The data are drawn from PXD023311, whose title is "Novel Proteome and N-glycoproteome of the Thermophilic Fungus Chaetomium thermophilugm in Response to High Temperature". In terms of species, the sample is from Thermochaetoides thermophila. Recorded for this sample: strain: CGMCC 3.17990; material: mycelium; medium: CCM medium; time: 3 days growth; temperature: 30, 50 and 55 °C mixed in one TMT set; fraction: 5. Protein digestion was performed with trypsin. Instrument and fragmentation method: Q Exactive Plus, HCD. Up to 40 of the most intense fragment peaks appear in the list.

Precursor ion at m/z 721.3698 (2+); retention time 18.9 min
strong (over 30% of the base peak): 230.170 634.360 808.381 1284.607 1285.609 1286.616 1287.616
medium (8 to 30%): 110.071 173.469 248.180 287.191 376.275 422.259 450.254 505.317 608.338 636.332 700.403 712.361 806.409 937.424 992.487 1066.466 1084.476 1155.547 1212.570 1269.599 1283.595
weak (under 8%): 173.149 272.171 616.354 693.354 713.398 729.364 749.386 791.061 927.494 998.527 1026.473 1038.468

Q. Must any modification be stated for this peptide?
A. Yes, it has a TMT 6/10/11-plex tag on the N-terminus and a TMT 6/10/11-plex tag on K8.

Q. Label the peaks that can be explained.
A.
376.275 y1 +K[TMT6plex]
505.317 y2 +E
634.360 y3 +E
749.386 y4 +D
806.409 y5 +G
992.487 y6 +W
1155.547 y7 +Y
287.191 b1 +[TMT6plex]-G
450.254 b2 +Y
636.332 b3 +W
693.354 b4 +G
808.381 b5 +D
937.424 b6 +E
1066.466 b7 +E
616.354 y3-H2O
422.259 a2
608.338 a3
1038.468 a7
712.361 parent-H2O^2
230.170 intact tag

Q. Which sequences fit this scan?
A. [TMT6plex]-GYWGDEEK[TMT6plex] - 99%

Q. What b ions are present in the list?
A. b1, b2, b3, b4, b5, b6 and b7.

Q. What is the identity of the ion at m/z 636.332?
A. The peak at m/z 636.332 is the ion b3, which here means the first 3 residues (GYW), charge 1+.

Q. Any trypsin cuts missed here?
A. Missed cleavages: none.